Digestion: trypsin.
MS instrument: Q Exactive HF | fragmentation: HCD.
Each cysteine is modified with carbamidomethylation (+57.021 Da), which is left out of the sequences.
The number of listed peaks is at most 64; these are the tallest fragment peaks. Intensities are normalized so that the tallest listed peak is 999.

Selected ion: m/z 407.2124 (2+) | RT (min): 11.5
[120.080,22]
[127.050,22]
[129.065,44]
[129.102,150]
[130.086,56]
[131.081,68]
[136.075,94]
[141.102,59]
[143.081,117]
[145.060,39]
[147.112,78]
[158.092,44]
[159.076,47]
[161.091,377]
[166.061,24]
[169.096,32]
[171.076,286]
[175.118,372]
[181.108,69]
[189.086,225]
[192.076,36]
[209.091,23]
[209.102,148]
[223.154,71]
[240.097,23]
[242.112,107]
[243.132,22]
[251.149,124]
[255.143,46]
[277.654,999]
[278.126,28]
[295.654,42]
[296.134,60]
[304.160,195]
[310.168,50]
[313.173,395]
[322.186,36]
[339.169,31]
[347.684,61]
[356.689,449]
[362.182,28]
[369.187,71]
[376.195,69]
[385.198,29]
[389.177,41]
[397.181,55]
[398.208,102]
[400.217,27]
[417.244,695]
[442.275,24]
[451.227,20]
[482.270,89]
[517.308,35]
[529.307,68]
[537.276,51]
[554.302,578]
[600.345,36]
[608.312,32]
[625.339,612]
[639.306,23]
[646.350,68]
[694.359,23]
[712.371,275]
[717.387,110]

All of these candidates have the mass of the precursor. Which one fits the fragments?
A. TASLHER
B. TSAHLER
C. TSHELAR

TSAHLER, listed as B.

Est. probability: 0.99
Ion assignments:
- 131.081: int. SA-CO
- 158.092: y1-NH3+
- 159.076: int. SA
- 161.091: a2+
- 171.076: b2-H2O+
- 175.118: y1+
- 181.108: int. AH-CO
- 189.086: b2+
- 209.102: int. AH
- 223.154: int. HL-CO
- 242.112: b3-H2O+
- 243.132: int. LE
- 251.149: int. HL
- 277.654: y4++
- 296.134: int. SAH
- 304.160: y2+
- 313.173: y5++
- 322.186: int. AHL
- 347.684: y6-H2O++
- 356.689: y6++
- 369.187: a4+
- 397.181: b4+
- 398.208: parent-H2O++
- 400.217: y3-NH3+
- 417.244: y3+
- 451.227: int. AHLE
- 537.276: y4-NH3+
- 554.302: y4+
- 608.312: y5-NH3+
- 625.339: y5+
- 639.306: b6+
- 694.359: y6-H2O+
- 712.371: y6+